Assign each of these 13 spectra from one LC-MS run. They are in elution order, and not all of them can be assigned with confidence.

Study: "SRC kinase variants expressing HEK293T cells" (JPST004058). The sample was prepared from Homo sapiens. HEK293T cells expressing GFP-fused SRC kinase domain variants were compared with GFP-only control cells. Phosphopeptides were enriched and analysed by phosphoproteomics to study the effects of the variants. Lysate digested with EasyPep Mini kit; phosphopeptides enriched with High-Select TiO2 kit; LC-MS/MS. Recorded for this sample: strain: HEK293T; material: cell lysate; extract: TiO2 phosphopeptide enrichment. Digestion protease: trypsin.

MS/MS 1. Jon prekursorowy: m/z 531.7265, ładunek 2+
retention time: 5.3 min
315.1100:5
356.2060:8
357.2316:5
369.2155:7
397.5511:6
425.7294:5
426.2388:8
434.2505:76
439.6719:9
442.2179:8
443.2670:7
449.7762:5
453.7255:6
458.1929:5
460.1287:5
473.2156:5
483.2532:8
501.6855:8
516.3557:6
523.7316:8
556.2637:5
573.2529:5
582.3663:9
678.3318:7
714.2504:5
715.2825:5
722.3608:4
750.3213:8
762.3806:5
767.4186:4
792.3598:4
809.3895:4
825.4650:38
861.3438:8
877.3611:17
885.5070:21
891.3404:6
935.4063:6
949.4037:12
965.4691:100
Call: ANY[+79.9663]REMAK [about even]
Neutral mass: 1061.438 Da
Identified fragments: 714.2504 [b5] | 877.3611 [y6]

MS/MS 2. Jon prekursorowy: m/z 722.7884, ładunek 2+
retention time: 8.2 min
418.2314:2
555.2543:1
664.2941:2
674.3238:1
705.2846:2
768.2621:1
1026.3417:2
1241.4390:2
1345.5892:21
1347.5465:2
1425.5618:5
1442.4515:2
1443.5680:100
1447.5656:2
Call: unknown
Neutral mass: 1443.562 Da

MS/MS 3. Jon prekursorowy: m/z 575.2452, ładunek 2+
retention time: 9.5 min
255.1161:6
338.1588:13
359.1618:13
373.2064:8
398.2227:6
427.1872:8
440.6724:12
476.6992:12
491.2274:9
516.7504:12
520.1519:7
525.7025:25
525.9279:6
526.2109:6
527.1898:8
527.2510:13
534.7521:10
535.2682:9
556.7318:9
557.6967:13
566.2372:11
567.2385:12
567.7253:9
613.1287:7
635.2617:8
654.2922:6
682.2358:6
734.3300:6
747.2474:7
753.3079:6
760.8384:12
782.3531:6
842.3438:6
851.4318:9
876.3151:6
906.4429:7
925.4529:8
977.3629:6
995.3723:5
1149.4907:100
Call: unidentified
Neutral mass: 1148.476 Da

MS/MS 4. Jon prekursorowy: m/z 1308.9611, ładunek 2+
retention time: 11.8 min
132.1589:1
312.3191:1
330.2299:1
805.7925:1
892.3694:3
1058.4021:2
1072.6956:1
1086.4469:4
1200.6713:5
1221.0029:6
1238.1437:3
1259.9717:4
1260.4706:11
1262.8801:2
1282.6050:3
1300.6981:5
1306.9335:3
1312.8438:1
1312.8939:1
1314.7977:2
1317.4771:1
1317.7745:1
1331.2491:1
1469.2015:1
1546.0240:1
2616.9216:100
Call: no confident match
Neutral mass: 2615.908 Da

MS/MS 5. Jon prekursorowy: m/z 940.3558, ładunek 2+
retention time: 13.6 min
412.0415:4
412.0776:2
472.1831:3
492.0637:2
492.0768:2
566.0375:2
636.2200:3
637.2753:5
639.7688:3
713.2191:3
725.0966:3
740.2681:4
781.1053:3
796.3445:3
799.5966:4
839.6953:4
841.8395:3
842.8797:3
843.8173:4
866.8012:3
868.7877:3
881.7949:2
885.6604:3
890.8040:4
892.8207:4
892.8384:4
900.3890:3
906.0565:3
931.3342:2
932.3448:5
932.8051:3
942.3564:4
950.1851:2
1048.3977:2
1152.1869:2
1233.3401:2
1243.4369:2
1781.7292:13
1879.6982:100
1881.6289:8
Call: no reliable match
Neutral mass: 1878.697 Da

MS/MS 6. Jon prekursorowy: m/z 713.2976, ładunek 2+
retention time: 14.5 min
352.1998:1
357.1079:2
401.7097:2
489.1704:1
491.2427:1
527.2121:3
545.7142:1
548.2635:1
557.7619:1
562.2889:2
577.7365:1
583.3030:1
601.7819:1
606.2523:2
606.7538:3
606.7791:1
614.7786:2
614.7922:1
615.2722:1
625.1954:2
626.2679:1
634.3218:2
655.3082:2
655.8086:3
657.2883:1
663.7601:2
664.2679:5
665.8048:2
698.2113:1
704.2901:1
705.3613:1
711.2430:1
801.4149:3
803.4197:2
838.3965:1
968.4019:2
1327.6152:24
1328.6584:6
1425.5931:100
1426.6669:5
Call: no reliable match
Neutral mass: 1424.581 Da

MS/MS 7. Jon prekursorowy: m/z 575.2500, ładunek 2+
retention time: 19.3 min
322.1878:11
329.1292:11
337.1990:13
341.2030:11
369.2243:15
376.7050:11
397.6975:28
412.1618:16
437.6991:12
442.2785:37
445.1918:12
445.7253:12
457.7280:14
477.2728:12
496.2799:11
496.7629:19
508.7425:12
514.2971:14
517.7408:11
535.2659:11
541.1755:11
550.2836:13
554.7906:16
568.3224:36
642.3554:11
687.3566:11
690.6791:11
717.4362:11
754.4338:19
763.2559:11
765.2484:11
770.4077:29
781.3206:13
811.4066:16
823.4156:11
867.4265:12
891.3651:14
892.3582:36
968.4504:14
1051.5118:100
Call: DPS[+79.9663]QQELPR [more likely than not]
Neutral mass: 1148.485 Da
Identified fragments: 376.7050 [y6-H2O^2+] | 496.2799 [y4-H2O] | 514.2971 [y4] | 517.7408 [y8^2+] | 642.3554 [y5] | 765.2484 [b6] | 770.4077 [y6]

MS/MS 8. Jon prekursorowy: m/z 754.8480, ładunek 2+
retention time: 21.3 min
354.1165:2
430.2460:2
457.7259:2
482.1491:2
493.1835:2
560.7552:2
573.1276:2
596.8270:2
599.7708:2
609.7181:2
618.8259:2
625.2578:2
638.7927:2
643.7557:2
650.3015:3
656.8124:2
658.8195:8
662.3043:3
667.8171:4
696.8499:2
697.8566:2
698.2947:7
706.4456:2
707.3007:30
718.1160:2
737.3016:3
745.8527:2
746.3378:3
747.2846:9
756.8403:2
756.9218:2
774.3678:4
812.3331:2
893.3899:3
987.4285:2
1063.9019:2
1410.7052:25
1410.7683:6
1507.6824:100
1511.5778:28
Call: no reliable match
Neutral mass: 1507.681 Da

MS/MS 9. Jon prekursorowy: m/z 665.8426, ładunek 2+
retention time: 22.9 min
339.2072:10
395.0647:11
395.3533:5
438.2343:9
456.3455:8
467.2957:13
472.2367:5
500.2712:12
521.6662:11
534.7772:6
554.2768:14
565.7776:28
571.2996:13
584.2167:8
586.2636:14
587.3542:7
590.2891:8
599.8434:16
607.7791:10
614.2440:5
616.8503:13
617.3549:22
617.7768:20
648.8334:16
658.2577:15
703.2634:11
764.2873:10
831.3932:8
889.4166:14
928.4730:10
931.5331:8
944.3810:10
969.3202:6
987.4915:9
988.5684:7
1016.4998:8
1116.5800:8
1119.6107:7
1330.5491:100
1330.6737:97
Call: unknown
Neutral mass: 1329.671 Da

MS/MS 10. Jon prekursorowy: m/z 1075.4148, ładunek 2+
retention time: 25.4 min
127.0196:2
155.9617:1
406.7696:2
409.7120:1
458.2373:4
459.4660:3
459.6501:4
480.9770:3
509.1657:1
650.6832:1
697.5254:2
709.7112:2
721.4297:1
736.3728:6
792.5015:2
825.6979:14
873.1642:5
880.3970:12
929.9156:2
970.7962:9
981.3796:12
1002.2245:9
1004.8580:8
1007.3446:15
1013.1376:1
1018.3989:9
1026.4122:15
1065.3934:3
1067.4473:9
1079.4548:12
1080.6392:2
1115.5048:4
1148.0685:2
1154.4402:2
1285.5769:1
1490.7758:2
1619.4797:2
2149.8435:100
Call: none found
Neutral mass: 2148.815 Da

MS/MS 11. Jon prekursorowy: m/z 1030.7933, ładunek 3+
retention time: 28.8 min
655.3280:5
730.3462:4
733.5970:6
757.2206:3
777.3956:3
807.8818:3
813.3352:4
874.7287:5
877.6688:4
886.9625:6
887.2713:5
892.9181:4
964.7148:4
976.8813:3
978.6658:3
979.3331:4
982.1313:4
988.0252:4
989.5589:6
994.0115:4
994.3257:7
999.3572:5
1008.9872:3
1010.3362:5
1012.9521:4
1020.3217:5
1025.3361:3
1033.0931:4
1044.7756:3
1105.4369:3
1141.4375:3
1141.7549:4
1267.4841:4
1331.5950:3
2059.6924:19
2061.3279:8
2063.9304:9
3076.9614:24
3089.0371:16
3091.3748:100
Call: not identified
Neutral mass: 3089.358 Da

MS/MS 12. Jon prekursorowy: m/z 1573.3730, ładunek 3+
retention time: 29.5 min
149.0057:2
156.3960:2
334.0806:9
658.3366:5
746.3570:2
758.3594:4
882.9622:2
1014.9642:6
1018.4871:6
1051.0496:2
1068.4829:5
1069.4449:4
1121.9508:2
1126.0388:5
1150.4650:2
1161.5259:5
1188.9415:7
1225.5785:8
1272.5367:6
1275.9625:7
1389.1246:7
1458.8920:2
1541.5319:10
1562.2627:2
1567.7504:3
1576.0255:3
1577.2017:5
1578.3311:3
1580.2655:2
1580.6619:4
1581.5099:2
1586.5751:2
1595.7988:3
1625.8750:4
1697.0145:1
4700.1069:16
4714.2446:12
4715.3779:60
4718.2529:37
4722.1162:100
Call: unknown
Neutral mass: 4717.097 Da

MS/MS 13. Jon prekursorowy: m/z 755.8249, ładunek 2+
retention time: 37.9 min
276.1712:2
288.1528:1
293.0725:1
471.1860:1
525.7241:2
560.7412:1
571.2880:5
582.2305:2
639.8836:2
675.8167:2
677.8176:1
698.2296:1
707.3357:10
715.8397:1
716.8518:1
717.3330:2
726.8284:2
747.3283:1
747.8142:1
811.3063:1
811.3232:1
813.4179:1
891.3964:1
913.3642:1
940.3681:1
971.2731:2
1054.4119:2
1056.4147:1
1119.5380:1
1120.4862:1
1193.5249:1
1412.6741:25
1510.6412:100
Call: FC[+57.0215]FWPDSPSPDR [less likely]
Neutral mass: 1509.635 Da
Identified fragments: 571.2880 [y5] | 940.3681 [b7] | 1510.6412 [parent]